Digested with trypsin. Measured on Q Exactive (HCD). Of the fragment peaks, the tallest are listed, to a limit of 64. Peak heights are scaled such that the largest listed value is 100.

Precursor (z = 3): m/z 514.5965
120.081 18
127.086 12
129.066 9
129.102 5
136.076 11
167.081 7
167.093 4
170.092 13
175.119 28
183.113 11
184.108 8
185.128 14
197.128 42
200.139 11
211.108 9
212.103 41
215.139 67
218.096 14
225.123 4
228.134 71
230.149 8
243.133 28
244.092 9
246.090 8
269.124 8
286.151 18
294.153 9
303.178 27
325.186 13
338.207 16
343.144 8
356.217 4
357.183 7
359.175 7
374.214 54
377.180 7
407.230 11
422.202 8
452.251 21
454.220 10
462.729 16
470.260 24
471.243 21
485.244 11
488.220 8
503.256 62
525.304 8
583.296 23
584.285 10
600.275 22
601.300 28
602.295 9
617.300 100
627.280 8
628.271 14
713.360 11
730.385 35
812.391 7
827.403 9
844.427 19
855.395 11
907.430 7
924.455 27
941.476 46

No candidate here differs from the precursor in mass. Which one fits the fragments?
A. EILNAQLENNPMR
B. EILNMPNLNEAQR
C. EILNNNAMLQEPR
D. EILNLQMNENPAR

Answer: B

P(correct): 99%
Peak labels:
617.300  y5
228.134  int. LN
215.139  a2
503.256  y4
374.214  y3
941.476  y8
212.103  int. PN
730.385  y6
175.119  y1
601.300  b5
243.133  b2
303.178  y2
924.455  y8-NH3
470.260  b4
583.296  b5-H2O
600.275  y5-NH3
471.243  y8++
452.251  b4-H2O
844.427  y7
286.151  y2-NH3
338.207  b3-H2O
462.729  y8-NH3++
218.096  int. NM-CO
325.186  int. PNL
485.244  y4-H2O
713.360  y6-NH3
200.139  int. LN-CO
827.403  y7-NH3
244.092  int. NE
184.108  int. PN-CO
246.090  int. NM
343.144  int. NMP
359.175  int. LNM
812.391  b7
357.183  y3-NH3
356.217  b3
225.123  b2-H2O